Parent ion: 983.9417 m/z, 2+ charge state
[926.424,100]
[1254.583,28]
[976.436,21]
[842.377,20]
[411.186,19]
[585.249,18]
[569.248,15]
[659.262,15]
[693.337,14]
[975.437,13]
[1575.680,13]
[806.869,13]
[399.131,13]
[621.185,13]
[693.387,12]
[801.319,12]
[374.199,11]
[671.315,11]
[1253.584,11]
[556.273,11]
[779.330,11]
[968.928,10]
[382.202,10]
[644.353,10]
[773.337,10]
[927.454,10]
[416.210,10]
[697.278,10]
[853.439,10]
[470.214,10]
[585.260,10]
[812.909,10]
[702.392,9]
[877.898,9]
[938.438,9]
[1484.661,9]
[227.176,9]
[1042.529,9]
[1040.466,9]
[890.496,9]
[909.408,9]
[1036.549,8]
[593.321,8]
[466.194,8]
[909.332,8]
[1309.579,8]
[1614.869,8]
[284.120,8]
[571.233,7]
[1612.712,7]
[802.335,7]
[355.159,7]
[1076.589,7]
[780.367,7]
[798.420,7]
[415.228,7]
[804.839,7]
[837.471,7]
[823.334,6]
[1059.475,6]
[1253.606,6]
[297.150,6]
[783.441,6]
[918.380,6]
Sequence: DPAAETESKEESTEASASK
Reliability: almost certain
Mods: none | Chemical formula: C78H127N21O38 | From protein: Signal peptide peptidase (Hm13, Q9D8V0) | Location: 353-371 | Observed mass: 1965.869 Da
Peak annotations:
[926.424,100] <y18^2>
[1254.583,28] <n/a>
[976.436,21] <n/a>
[842.377,20] <y16^2>
[411.186,19] <n/a>
[585.249,18] <b6>
[569.248,15] <n/a>
[659.262,15] <n/a>
[693.337,14] <y7>
[975.437,13] <prec-NH3^2>
[1575.680,13] <b15>
[806.869,13] <y15^2>
[399.131,13] <n/a>
[621.185,13] <n/a>
[693.387,12] <n/a>
[801.319,12] <b8>
[374.199,11] <y4-H2O>
[671.315,11] <n/a>
[1253.584,11] <y12>
[556.273,11] <n/a>
[779.330,11] <b15-H2O^2>
[968.928,10] <n/a>
[382.202,10] <n/a>
[644.353,10] <n/a>
[773.337,10] <n/a>
[927.454,10] <n/a>
[416.210,10] <n/a>
[697.278,10] <n/a>
[853.439,10] <n/a>
[470.214,10] <n/a>
[585.260,10] <n/a>
[812.909,10] <n/a>
[702.392,9] <n/a>
[877.898,9] <y17^2>
[938.438,9] <n/a>
[1484.661,9] <n/a>
[227.176,9] <n/a>
[1042.529,9] <n/a>
[1040.466,9] <n/a>
[890.496,9] <n/a>
[909.408,9] <y9>
[1036.549,8] <n/a>
[593.321,8] <n/a>
[466.194,8] <b5-H2O>
[909.332,8] <n/a>
[1309.579,8] <n/a>
[1614.869,8] <n/a>
[284.120,8] <b3>
[571.233,7] <n/a>
[1612.712,7] <y15>
[802.335,7] <n/a>
[355.159,7] <b4>
[1076.589,7] <n/a>
[780.367,7] <y8>
[798.420,7] <n/a>
[415.228,7] <n/a>
[804.839,7] <n/a>
[837.471,7] <n/a>
[823.334,6] <b16-NH3^2>
[1059.475,6] <n/a>
[1253.606,6] <n/a>
[297.150,6] <n/a>
[783.441,6] <n/a>
[918.380,6] <n/a>

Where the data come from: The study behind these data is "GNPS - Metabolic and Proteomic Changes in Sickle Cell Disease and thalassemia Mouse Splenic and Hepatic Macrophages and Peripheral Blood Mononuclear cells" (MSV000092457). The sample under study is from Mus musculus. Proteolytic enzyme: trypsin. Mass spectrometer: timsTOF Pro 2.